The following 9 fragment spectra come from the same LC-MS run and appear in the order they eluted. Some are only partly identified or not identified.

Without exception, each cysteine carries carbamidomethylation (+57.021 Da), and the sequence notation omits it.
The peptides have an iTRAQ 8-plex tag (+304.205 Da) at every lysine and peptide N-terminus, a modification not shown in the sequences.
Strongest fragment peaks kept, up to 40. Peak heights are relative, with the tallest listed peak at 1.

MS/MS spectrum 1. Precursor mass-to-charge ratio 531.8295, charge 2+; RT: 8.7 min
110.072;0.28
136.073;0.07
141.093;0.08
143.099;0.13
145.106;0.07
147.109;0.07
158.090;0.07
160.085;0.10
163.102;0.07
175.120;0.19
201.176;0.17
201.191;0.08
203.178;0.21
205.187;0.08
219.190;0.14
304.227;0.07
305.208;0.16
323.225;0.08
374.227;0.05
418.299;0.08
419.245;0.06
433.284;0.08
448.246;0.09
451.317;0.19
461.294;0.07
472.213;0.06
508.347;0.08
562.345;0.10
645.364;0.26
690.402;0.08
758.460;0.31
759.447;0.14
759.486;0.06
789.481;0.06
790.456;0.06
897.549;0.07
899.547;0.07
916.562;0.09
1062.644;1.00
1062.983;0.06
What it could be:
1. IGSAGVVR, 0.65
2. LGSQVVR, 0.05
More than one sequence is compatible with the scan.
Identified fragments (best match): 645.364 [y7] | 175.120 [y1] | 562.345 [b3] | 690.402 [b5] | 418.299 [b1] | 158.090 [y1-NH3] | 789.481 [b6]

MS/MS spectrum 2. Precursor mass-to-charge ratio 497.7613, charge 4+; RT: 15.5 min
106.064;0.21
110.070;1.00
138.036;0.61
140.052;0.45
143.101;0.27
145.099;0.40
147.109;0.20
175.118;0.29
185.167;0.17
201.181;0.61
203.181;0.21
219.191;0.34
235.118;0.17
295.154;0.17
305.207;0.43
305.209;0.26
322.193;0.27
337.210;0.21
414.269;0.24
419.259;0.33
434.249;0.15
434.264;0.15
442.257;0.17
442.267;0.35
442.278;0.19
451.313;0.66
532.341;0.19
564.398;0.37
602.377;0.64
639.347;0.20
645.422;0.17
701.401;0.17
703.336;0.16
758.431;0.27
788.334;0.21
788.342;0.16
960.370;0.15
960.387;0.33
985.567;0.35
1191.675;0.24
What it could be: unidentified

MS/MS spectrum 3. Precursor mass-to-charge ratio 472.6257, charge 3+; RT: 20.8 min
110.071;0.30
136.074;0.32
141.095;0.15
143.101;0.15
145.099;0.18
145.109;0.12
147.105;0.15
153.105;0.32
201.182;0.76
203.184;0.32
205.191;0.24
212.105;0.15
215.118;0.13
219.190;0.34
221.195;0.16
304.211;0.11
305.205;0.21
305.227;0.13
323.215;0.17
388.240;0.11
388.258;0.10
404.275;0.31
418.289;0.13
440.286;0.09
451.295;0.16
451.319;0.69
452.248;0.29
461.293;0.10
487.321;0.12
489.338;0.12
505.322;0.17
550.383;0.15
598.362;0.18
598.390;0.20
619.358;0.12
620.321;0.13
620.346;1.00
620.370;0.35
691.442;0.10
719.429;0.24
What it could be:
1. VTDVVFK, 0.90
Calculated mass: 1414.8645 Da
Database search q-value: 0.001
Residues whose order the peaks leave open: none
Identified fragments: 620.346 [b3] | 451.319 [y1] | 404.275 [b1] | 719.429 [b4] | 598.390 [y2] | 505.322 [b2] | 487.321 [b2-H2O]

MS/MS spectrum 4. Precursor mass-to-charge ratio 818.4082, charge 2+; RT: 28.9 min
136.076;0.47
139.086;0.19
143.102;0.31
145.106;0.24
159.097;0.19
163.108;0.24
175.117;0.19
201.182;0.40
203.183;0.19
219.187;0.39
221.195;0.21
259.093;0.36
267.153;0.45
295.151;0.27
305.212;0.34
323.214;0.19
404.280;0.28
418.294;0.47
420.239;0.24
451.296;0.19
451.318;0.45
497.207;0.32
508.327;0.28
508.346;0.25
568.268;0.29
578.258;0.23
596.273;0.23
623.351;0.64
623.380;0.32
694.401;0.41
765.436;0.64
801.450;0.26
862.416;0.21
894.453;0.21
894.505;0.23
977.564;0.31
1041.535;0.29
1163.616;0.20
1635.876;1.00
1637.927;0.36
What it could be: unknown

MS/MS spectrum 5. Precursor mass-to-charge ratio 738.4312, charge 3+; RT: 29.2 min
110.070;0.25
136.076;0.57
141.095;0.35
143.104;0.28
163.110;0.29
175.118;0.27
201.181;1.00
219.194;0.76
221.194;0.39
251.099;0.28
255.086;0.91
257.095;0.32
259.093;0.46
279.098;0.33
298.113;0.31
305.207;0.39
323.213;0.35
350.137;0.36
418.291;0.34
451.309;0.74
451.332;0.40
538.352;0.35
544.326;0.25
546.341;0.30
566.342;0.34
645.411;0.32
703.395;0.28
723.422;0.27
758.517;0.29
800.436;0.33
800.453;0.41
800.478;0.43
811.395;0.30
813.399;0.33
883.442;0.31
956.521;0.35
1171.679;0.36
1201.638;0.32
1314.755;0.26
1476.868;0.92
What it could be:
1. LQVIEAQDLVPHDK, 0.90
Calculated mass: 2212.2677 Da
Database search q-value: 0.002
Residues whose order the peaks leave open: Q2-V3, E5-L9
Identified fragments: 451.309 [y1] | 800.453 [y4] | 566.342 [y2] | 418.291 [b1] | 645.411 [b3] | 758.517 [b4] | 703.395 [y3] | 1314.755 [b9] | 110.070 [immonium H]

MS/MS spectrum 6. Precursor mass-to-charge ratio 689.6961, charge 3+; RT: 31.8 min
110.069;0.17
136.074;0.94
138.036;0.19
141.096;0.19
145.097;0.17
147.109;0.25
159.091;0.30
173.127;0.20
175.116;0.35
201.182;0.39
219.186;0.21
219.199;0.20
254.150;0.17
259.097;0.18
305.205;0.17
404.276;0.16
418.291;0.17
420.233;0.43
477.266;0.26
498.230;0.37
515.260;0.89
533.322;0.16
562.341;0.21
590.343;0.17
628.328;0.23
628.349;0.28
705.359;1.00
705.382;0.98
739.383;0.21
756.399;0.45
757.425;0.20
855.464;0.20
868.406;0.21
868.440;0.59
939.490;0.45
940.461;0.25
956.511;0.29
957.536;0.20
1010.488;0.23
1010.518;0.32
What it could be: none found
Seems to contain ions of: DGIDYAAVTVQLPGGER, charge 3, m/z 689.03; its peaks: 515.260 [y5] | 590.343 [b3] | 756.399 [y7] | 855.464 [y8] | 868.440 [b5] | 956.511 [y9]

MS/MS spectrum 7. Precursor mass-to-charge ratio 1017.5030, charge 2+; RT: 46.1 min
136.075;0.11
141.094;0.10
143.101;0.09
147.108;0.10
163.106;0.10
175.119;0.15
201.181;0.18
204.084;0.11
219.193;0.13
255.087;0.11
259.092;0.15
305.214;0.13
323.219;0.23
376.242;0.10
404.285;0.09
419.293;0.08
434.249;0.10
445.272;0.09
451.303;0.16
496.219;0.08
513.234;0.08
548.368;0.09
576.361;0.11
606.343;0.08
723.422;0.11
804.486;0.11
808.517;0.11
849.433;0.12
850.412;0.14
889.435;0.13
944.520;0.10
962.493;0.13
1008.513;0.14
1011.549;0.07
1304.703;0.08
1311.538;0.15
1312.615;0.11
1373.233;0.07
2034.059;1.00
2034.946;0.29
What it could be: none found

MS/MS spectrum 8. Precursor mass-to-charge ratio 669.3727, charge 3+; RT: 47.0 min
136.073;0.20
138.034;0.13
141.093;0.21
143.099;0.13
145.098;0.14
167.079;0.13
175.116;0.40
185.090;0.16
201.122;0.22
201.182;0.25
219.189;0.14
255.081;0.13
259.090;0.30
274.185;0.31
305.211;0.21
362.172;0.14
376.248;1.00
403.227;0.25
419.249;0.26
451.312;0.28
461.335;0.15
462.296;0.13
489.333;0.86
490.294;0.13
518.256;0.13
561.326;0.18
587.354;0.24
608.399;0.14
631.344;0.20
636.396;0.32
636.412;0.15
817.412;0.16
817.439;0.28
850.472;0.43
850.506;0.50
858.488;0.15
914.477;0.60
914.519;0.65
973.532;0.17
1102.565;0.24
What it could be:
1. AIFVDLEPSVIDEVR, 0.99
Calculated mass: 2005.1039 Da
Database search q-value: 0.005
Residues whose order the peaks leave open: V4-D5, L6-E7, S9-V10
Identified fragments: 376.248 [b1] | 489.333 [b2] | 914.477 [y8] | 850.506 [b5] | 175.116 [y1] | 636.396 [b3] | 274.185 [y2] | 817.439 [y7] | 403.227 [y3] | 305.211 [whole tag] | 631.344 [y5] | 185.090 [internal PS] | 461.335 [a2] | 608.399 [a3] | 167.079 [internal PS-H2O] | 518.256 [y4]

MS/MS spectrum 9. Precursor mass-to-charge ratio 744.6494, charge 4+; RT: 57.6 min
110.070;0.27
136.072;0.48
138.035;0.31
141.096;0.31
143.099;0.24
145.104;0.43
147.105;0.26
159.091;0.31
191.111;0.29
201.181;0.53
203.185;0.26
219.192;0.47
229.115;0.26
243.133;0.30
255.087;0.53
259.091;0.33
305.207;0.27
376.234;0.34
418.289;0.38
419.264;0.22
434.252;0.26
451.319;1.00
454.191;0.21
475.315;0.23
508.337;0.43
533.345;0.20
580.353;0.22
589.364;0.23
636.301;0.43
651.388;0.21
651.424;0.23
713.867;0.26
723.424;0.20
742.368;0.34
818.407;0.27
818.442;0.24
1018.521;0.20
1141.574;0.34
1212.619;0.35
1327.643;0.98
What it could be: unassigned

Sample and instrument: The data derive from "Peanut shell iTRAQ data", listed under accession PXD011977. Organism: Arachis hypogaea. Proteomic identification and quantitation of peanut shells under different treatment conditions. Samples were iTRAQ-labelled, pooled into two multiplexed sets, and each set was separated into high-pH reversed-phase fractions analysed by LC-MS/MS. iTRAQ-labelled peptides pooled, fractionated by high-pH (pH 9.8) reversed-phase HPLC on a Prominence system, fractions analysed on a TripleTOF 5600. Recorded for this sample: run type: fraction series; material: shell; extract: high-pH reversed-phase peptide fraction; itraq channels: mixed treatment conditions. Peptides were produced with trypsin as the protease. Acquisition instrument: TripleTOF 5600.